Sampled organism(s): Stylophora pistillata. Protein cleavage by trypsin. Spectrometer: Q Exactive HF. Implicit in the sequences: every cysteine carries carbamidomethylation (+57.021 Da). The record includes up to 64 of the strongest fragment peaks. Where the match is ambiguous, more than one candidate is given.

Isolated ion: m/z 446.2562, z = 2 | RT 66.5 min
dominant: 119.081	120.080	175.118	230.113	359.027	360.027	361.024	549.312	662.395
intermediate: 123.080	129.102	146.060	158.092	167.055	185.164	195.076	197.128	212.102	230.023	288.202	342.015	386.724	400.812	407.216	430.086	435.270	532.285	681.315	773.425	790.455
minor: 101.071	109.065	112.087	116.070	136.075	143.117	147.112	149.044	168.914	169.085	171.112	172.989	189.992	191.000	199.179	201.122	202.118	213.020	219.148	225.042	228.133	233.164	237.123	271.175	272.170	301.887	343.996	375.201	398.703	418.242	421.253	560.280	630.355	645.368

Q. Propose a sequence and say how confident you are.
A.
  TQLNFLR | very strong, 99%

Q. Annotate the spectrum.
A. 101.071 = imm Q, 112.087 = imm R-NH3, 120.080 = imm F, 158.092 = y_1-NH3, 175.118 = y_1, 202.118 = a_2, 212.102 = b_2-H2O, 228.133 = int LN, 230.113 = b_2, 271.175 = y_2-NH3, 288.202 = y_2, 375.201 = int LNF, 418.242 = y_3-NH3, 435.270 = y_3, 532.285 = y_4-NH3, 549.312 = y_4, 645.368 = y_5-NH3, 662.395 = y_5, 773.425 = y_6-NH3, 790.455 = y_6

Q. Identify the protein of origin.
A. Collagen alpha-2(I) chain (Col1a2, A0A2B4S5S8), residues 1001 to 1007.